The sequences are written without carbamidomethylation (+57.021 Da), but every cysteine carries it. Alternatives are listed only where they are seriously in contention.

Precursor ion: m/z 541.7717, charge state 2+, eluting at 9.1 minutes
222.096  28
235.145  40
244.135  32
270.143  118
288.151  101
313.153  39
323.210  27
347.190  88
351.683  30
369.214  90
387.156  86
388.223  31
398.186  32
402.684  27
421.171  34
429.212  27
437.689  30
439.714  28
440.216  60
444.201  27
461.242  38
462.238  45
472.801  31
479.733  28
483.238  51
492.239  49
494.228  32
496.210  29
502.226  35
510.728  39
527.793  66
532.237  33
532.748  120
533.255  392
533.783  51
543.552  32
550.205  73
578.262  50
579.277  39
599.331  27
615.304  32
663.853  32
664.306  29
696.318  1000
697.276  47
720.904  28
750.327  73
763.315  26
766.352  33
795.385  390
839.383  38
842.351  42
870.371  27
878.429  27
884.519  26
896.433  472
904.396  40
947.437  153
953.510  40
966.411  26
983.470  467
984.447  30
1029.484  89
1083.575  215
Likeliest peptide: VSTVYGEAEK
Conf.: confident
Chemical formula: C47H75N11O18 | Monoisotopic mass: 1081.5292 Da | Share of listed intensity explained: 59% | Cleavages seen: 6 of 9 | From protein: Serine/threonine protein kinase (Amuc_0589, B2UPE9) | Location: 686-695 | Neutral mass: 1081.529 Da | Order not shown by the fragments: G6-E7, A8-K10
Fragment annotation:
  270.14 b_3-H2O
  288.15 b_3
  347.19 y_3
  369.21 b_4-H2O
  421.17 internal-YGEA
  439.71 y_8-H2O 2+
  483.24 y_9-H2O 2+
  492.24 y_9 2+
  533.26 y_5
  696.32 y_6
  795.39 y_7
  878.43 y_8-H2O
  896.43 y_8
  983.47 y_9

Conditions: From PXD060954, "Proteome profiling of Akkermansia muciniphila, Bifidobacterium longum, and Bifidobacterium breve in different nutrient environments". In terms of species, the sample is from Akkermansia muciniphila ATCC BAA-835. Conditions of this sample: strain: ATCC BAA-835; treatment: monoculture; medium: BHI base medium; material: cell pellet; time: 24 h. The digestion used trypsin. Instrument = timsTOF Pro.